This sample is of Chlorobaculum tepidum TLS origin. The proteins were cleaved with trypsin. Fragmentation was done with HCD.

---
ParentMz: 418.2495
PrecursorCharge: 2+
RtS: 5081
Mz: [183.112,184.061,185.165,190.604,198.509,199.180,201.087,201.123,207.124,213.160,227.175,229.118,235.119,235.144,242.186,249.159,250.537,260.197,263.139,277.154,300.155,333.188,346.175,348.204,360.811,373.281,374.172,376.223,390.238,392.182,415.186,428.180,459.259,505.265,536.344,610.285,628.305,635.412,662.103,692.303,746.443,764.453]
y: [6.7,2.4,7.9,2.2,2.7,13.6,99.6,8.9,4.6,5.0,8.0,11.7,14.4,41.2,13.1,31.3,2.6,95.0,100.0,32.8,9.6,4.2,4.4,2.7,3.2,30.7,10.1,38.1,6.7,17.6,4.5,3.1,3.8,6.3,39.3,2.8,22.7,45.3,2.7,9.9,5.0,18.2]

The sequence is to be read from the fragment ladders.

The precursor sits at m/z 418.2495 with charge 2+, so the neutral mass is 834.484 Da.

y-ion ladder, read starting at the C-terminus, from H2O plus a proton (19.018):
y2 260.197: +241.179 = a gap consistent with K + L/I
y3 373.281: +113.084 = L/I
y4 536.344: +163.063 = Y
y5 635.412: +99.068 = V
y6 764.453: +129.041 = E
Step from the final y ion to the whole peptide (MH+): 71.04 = A

The b ladder begins at 1.007 (a proton) and is read from the N-terminus:
b2 201.087: +200.080 = a gap consistent with A + E, or C + P
b3 300.155: +99.068 = V

So far the sequence reads AEVYL[241.179 Da], with masses in place of the unread parts. L stands for leucine or isoleucine, which have the same mass.

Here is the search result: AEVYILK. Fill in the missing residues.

241.179: LK, 241.179 by calculation
Its calculated mass is 834.485 Da, and the precursor gives 834.484.

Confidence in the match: high, 99%
Identified fragments: 263.139 (internal VY); 201.087 (b2); 260.197 (y2); 635.412 (y5); 235.144 (internal VY-CO); 536.344 (y4); 376.223 (internal VYI); 277.154 (internal YI); 249.159 (internal YI-CO); 373.281 (y3); 764.453 (y6); 392.182 (internal EVY); 199.180 (internal IL-CO); 242.186 (y2-H2O); 229.118 (internal EV); 374.172 (internal EVY-H2O); 300.155 (b3); 201.123 (internal EV-CO); 227.175 (internal IL); 390.238 (internal YIL); 505.265 (internal EVYI); 746.443 (y6-H2O)